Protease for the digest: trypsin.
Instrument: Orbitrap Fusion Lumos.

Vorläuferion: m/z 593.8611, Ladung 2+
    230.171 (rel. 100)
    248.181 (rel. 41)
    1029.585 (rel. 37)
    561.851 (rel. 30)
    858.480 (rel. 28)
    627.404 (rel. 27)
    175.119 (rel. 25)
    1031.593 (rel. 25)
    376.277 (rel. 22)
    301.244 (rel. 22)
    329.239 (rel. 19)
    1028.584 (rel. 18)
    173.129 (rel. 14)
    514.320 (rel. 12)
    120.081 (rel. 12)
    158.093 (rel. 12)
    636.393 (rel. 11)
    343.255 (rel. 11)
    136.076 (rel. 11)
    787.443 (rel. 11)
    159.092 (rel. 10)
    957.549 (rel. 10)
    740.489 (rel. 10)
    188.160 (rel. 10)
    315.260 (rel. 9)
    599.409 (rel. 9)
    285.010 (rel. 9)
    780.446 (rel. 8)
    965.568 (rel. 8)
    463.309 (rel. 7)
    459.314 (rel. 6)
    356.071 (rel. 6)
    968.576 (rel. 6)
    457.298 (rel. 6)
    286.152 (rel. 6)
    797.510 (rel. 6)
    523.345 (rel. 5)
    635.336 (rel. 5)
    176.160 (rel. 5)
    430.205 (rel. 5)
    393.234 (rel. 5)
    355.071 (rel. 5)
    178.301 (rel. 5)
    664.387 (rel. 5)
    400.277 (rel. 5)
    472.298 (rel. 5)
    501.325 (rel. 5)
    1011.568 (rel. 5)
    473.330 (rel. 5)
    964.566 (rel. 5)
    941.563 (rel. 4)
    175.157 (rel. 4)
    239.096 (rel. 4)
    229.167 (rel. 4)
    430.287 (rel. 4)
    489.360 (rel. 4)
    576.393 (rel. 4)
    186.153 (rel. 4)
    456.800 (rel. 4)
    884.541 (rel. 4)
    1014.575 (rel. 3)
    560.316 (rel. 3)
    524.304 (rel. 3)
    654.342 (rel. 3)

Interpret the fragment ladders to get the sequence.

Precursor neutral mass is 1185.708 Da (m/z 593.8611, charge state 2+).

y ladder, read from the C-terminal end, beginning with water plus a proton (19.018):
y1 175.119: +156.101 = R
y ion 560.316: +385.197 = a gap that this step does not resolve
y ion 787.443: +227.127 = possibly A + R, or L/I + N, or Q + V
y ion 858.480: +71.037 = A
MH+ exceeds the last y ion by 328.23, corresponding to V with the terminal +229.16

b series, N-terminal end first, starting from the mass of a proton (1.007):
b1 329.239: +328.232 = V with the terminal +229.16
b2 400.277: +71.038 = A
b3 457.298: +57.021 = G
b4 514.320: +57.022 = G
b5 627.404: +113.084 = L/I
b6 740.489: +113.085 = L/I
b7 797.510: +57.021 = G
b8 884.541: +87.031 = S
b9 941.563: +57.022 = G
(MH+ - H2O) less the final b ion: 227.14 = possibly A + R, or L/I + N, or Q + V

Given the precursor mass, the b ion at 941.563 and the y ion at 175.119 break bonds that are 71.04 apart: A

The peptide comes out as [TMT6plex]-VAGGLLGSGAR, calculated mass 1185.703 Da. The ladders do not distinguish L from I.

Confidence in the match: 99%
Peak annotations:
mz,ion
230.171,whole tag
858.480,y10+
627.404,b5+
175.119,y1+
301.244,a1+
329.239,b1+
514.320,b4+
158.093,y1-NH3+
787.443,y9+
740.489,b6+
599.409,a5+
457.298,b3+
286.152,y3-NH3+
797.510,b7+
430.205,y5-NH3+
400.277,b2+
941.563,b9+
884.541,b8+
560.316,y6+